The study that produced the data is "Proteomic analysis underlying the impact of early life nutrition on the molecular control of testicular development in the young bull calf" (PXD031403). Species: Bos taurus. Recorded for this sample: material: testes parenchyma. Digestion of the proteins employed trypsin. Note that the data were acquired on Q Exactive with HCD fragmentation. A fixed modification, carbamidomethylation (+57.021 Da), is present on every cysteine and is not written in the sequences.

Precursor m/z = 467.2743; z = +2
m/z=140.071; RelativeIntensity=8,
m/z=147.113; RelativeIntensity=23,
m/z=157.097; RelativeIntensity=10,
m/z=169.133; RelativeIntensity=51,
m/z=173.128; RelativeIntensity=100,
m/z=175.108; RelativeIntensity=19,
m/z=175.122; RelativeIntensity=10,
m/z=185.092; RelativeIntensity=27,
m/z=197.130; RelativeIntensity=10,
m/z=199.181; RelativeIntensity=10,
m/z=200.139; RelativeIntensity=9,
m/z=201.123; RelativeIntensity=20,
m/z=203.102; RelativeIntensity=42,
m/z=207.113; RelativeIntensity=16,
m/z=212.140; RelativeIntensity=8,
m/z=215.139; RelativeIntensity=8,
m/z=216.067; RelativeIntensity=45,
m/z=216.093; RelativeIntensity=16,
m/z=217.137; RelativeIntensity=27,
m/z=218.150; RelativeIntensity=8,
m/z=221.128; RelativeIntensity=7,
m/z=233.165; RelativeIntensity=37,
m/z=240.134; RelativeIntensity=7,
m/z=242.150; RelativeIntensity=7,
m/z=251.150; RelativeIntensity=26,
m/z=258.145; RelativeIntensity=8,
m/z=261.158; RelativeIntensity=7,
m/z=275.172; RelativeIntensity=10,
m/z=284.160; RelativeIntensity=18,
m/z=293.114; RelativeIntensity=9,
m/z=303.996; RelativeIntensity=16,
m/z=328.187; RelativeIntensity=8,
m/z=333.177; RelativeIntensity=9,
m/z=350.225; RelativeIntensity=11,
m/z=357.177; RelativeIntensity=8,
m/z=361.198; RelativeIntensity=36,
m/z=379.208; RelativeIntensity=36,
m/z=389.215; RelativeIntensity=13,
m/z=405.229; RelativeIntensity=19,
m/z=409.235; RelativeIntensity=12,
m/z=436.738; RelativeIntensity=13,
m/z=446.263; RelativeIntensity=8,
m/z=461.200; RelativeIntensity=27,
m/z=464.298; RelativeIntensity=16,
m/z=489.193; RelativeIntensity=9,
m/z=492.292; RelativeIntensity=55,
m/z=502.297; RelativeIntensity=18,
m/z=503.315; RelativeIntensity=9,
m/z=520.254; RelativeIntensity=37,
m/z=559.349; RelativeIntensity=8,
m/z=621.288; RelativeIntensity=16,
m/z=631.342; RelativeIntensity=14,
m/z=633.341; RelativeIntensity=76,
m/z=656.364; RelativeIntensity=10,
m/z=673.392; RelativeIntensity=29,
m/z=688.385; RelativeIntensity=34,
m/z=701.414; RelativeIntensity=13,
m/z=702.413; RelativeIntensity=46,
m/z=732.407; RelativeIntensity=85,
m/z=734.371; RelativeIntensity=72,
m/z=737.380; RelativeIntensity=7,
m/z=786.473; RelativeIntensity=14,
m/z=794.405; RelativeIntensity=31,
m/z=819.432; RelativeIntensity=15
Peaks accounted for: 233.165 is a2; 673.392 is y6; 147.113 is y1; 201.123 is y2-NH3; 786.473 is y7; 389.215 is b3; 656.364 is y6-NH3; 200.139 is y2-H2O; 328.187 is y6-H2O++; 218.150 is y2; 261.158 is b2
Suggested sequence: FLQDLVAK
Estimated confidence: strong, 85%
Next best: LFLNEVAK (very weak, 5%)
The fragments do not clearly separate these candidates.
Formula: C44H72N10O12
Cleavages seen: 5 of 7
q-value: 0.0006
Observed mass: 932.534 Da
Order taken from the database: D4-V6
Likely interfering peptide: LMEILADK/2 at m/z 466.76, with 333.177 is y3; 446.263 is y4; 559.349 is y5; 688.385 is y6; 819.432 is y7